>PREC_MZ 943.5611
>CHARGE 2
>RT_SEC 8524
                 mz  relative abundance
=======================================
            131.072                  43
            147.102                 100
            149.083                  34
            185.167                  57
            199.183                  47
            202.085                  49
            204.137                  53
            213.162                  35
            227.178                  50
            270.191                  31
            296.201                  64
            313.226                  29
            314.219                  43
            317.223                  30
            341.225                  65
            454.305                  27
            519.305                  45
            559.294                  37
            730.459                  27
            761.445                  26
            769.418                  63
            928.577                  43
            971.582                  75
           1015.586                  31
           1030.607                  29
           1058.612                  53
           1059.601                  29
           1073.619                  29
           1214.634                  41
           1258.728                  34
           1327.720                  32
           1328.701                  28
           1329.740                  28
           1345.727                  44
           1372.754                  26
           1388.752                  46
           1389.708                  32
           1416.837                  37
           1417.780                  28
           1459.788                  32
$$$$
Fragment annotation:
m/z 199.183: a2
m/z 227.178: b2
m/z 296.201: b3-H2O
m/z 730.459: y6
m/z 1073.619: y9
m/z 1372.754: y12
m/z 1459.788: y13
Peptide: ILSISADIETIGEILKK[Carbamyl] (prob. 30%); or ILSISADIETIGEILK[Carbamyl]K (prob. 5%)
These differ only in where the modification sits.

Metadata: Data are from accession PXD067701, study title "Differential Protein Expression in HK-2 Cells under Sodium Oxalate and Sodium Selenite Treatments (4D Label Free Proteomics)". Source organism: Homo sapiens. Proteins were cut into peptides with trypsin. Which instrument and fragmentation? Q Exactive and HCD.